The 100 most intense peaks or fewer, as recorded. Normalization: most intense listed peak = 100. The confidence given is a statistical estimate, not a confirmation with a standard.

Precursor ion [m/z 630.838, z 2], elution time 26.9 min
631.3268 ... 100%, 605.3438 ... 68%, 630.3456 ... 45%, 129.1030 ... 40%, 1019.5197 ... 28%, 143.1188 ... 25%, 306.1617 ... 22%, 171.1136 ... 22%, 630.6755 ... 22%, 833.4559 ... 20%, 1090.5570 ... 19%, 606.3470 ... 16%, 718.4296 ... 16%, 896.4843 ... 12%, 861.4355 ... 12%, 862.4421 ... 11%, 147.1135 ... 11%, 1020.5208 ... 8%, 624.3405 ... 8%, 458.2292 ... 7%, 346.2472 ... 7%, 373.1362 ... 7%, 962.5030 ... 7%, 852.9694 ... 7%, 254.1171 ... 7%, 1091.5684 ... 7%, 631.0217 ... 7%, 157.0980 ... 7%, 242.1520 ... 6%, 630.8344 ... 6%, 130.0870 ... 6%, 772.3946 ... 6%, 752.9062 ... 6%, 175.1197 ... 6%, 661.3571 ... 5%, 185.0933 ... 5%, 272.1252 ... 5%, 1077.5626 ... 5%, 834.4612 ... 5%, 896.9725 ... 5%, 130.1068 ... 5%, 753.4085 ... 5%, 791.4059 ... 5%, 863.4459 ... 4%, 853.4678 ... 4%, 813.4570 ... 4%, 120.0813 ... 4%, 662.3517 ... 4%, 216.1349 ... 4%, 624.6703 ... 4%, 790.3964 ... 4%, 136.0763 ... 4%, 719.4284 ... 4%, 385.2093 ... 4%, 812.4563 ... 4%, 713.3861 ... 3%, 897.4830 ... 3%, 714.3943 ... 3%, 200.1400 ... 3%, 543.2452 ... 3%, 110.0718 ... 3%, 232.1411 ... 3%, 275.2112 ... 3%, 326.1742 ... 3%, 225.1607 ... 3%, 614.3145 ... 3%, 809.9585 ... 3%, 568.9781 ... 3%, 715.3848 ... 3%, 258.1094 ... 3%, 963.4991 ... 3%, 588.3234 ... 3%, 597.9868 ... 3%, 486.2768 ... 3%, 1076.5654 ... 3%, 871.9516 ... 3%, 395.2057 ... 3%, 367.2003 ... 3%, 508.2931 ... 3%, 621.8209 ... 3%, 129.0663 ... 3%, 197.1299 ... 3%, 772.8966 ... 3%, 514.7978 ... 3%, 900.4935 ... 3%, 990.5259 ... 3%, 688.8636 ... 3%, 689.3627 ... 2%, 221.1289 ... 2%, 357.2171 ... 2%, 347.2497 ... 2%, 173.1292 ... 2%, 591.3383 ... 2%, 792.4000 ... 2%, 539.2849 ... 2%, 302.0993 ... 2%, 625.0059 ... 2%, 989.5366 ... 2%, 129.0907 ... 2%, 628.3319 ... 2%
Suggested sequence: GLAGEDIPLYGR
Conf.: almost certain, 99%
PTMs: none | Calculated mass: 1259.6510 Da | Bonds covered: 10 of 11 | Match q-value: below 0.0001
Annotated peaks: [(605.3438, "y5+"), (1019.5197, "y9+"), (143.1188, "a2+"), (171.1136, "b2+"), (833.4559, "y7+"), (1090.5570, "y10+"), (606.3470, "y5+ isotope"), (718.4296, "y6+"), (1020.5208, "y9+ isotope"), (373.1362, "AGED internal"), (962.5030, "y8+"), (1091.5684, "y10+ isotope"), (242.1520, "b3+"), (630.8344, "precursor++"), (175.1197, "y1+"), (834.4612, "y7+ isotope"), (136.0763, "Imm-Y"), (719.4284, "y6+ isotope"), (543.2452, "b6+"), (232.1411, "y2+"), (326.1742, "DIP internal"), (258.1094, "AGE internal"), (963.4991, "y8+ isotope"), (588.3234, "y5-NH3+"), (395.2057, "y3+"), (508.2931, "y4+"), (129.0663, "AG internal"), (302.0993, "GED internal")]

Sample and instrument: The sample: material: cells; genotype: wild type; treatment: electron donor: ethanol; dose: 20 mM; medium: sulfate basal medium with cobalt and vitamin B12; time: mid-exponential phase. Digestion of the proteins employed trypsin. Spectra were acquired by HCD fragmentation; the instrument was Orbitrap Exploris 480.